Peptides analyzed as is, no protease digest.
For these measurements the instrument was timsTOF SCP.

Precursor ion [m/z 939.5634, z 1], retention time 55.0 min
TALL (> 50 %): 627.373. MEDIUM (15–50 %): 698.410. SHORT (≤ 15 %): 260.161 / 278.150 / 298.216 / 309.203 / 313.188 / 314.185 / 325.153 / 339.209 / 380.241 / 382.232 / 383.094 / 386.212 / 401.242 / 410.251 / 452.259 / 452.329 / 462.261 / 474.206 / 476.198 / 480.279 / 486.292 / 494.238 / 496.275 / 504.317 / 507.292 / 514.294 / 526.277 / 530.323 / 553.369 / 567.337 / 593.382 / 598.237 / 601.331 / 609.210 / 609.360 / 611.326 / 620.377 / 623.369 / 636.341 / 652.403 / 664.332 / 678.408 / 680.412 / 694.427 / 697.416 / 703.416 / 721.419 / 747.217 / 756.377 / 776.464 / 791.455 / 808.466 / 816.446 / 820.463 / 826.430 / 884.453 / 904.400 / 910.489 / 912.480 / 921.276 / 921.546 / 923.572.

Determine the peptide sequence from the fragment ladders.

The precursor's neutral mass is 938.556 Da, given m/z 939.5634 and charge 1+.

Reading from the C-terminal end, the y series starts at water plus a proton (19.018):
y 530.323: +511.305 = a gap, left open
y 627.373: +97.050 = P
y 698.410: +71.037 = A
MH+ exceeds the last y ion by 241.15, corresponding to perhaps L/I + Q (order unknown)

The b ladder begins at 1.007 (a proton) and is read from the N-terminus:
b 313.188: +312.181 = a gap, left open
b 410.251: +97.063 = P
b 507.292: +97.041 = P
b 620.377: +113.085 = L/I
b 721.419: +101.042 = T
b 808.466: +87.047 = S
Gap from the last b ion to MH+ - H2O: 113.09 = L/I

Sequence with mass gaps: <241.15>APPLTSL. Mass does not tell L from I, so L stands for either.

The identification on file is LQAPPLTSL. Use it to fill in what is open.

241.15 = LQ (calculated 241.143)
Its calculated mass is 938.544 Da, and the precursor gives 938.556.

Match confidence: confident
Ion assignments:
mz,ion
313.188,b3+
410.251,b4+
496.275,int PPLTS
507.292,b5+
530.323,y5+
609.360,y6-H2O+
620.377,b6+
627.373,y6+
680.412,y7-H2O+
698.410,y7+
703.416,b7-H2O+
721.419,b7+
808.466,b8+
921.546,precursor-H2O+